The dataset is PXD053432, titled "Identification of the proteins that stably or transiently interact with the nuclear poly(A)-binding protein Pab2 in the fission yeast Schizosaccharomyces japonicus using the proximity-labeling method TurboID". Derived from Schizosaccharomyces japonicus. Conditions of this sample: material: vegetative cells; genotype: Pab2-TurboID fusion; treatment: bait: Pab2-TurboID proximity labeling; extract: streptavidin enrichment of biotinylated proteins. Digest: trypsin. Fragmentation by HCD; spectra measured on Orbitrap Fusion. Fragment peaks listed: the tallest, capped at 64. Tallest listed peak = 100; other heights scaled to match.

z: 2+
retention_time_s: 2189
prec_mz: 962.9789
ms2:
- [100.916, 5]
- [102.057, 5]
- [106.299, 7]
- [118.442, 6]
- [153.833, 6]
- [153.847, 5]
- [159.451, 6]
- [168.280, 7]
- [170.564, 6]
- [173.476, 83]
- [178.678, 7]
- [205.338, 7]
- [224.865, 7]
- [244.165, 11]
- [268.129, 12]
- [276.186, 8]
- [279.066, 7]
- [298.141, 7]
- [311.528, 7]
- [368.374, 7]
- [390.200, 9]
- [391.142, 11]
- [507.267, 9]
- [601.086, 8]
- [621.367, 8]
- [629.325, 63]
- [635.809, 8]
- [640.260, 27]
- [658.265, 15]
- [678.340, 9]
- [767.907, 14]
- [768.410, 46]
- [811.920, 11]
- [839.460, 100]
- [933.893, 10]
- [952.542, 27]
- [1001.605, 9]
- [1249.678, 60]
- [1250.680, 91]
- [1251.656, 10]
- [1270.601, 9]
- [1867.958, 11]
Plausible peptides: {"ESSSPSTPAEIPLPAANEK": 0.90}
PTMs: none; Precursor error: +0.4 ppm; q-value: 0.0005; Protein's organism: Schizosaccharomyces japonicus; Measured neutral mass: 1923.943 Da; Stretches of unproven order: E1-S4, P5-T7, P8-E10, P12-L13, P14-A16, N17-K19
Fragment assignments:
- 839.460: y(8)
- 1250.680: y(12) M+1
- 629.325: y(6)
- 1249.678: y(12)
- 952.542: y(9)
- 658.265: b(7)-H2O
- 767.907: y(15)++
- 391.142: b(4)
- 390.200: y(3)
- 298.141: internal PAE
- 102.057: a(1)